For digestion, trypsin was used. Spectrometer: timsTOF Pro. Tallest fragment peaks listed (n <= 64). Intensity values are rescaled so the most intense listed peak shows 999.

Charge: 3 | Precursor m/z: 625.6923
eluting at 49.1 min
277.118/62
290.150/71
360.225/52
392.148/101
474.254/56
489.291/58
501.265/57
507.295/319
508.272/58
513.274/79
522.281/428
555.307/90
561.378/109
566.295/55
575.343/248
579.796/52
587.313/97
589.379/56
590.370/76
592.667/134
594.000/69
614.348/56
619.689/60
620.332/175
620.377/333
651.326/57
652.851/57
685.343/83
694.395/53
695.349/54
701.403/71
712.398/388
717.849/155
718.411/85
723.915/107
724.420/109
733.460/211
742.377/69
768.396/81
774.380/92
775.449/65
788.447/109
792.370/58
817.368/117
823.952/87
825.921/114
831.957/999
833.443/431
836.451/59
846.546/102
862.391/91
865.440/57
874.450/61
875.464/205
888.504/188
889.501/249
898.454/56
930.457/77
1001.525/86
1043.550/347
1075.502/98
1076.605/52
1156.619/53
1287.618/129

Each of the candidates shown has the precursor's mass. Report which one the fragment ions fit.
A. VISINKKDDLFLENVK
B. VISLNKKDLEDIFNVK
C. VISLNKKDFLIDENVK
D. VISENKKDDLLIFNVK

(D)
Matched b and y ions by option: 5 for A, 6 for B, 4 for C and 10 for D.

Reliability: 99%
Peaks accounted for: y(3) +NVK 360.225, y(4) +F 507.295, y(5) +I 620.377, y(6) +L 733.460, y(7) +L 846.546, y(9) +DD 1076.605, y(12)++ +NKK 723.915, y(13)++ +E 788.447, y(14)++ +S 831.957, y(15)++ +I 888.504, y(15)+++ 592.667, precursor-H2O+++ 619.689, y(12)++ isotope 724.420